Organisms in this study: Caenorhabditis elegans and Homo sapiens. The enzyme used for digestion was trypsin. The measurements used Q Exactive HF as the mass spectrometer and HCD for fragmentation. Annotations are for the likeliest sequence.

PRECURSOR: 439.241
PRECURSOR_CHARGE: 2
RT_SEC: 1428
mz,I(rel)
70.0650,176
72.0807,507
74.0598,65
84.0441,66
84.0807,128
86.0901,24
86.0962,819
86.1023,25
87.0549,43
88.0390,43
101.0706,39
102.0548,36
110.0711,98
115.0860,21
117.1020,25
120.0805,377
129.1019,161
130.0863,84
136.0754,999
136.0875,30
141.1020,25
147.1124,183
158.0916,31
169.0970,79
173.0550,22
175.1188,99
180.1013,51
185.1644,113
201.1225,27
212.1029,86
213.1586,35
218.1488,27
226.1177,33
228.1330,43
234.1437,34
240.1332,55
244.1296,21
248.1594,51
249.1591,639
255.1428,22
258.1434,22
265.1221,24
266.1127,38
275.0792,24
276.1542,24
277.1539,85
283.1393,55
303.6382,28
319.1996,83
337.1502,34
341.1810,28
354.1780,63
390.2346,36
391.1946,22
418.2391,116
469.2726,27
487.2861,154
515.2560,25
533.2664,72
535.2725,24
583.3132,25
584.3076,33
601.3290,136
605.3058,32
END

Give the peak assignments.
ion	m/z
y1 +K	147.1124
y2 +T	248.1594
y3 +A	319.1996
y4 +A	390.2346
y5 +P	487.2861
y6 +N	601.3290
b2 +YI	277.1539
b3 +N	391.1946
y1-H2O	129.1019
y1-NH3	130.0863
y5-H2O	469.2726
y6-H2O	583.3132
y6-NH3	584.3076
a2	249.1591
internal-PA-CO	141.1020
internal-PA	169.0970
internal-NP	212.1029
internal-AAT-H2O	226.1177
internal-IN	228.1330
internal-PAA	240.1332
internal-AAT	244.1296
internal-NPA	283.1393
internal-PAAT	341.1810
internal-NPAA	354.1780
immonium P	70.0650
immonium T	74.0598
immonium K-NH3	84.0807
immonium L/I	86.0962
immonium N	87.0549
immonium Y	136.0754

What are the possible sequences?
#1 YINPAATK, probability 0.99

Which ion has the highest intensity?
m/z 136.0754 is assigned as immonium Y, that is, the immonium ion of tyrosine.

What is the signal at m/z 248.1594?
Ion: y2. m/z: 248.1594. Corresponds to the last 2 residues (TK), charge 1+.

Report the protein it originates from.
RING-type E3 ubiquitin-protein ligase PPIL2 (PPIL2, Q13356, Homo sapiens), residues 483 to 490.

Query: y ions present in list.
y1, y2, y3, y4, y5 and y6.